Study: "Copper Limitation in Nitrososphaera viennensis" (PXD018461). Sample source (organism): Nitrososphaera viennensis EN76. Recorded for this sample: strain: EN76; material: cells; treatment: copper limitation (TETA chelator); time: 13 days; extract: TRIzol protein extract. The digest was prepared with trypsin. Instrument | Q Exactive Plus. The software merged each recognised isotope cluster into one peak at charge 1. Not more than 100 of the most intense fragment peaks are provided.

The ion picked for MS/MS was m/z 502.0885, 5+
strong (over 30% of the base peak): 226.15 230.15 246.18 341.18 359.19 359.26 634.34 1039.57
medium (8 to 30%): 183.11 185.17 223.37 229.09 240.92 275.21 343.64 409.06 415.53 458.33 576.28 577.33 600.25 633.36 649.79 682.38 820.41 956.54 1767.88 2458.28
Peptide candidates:
1) TKEPLKVEDIATPKPSGEQVLVK | very likely, 90%
Share of listed intensity explained: 55% | Bonds covered: 7 of 22 | From protein: NAD-dependent alcohol dehydrogenase (adh2, A0A060HK42) | Protein's organism: Nitrososphaera viennensis | Order not shown by the fragments: T1-K2, P4-I10, A11-K14, P15-Q19, V22-K23
Interpreted peaks: 246.18 -> y2, 359.26 -> y3, 458.33 -> y4, 956.54 -> y9, 230.15 -> b2, 359.19 -> b3, 577.33 -> b10^2+, 633.36 -> y12-NH3^2+, 341.18 -> b3-H2O, 226.15 -> internal-PK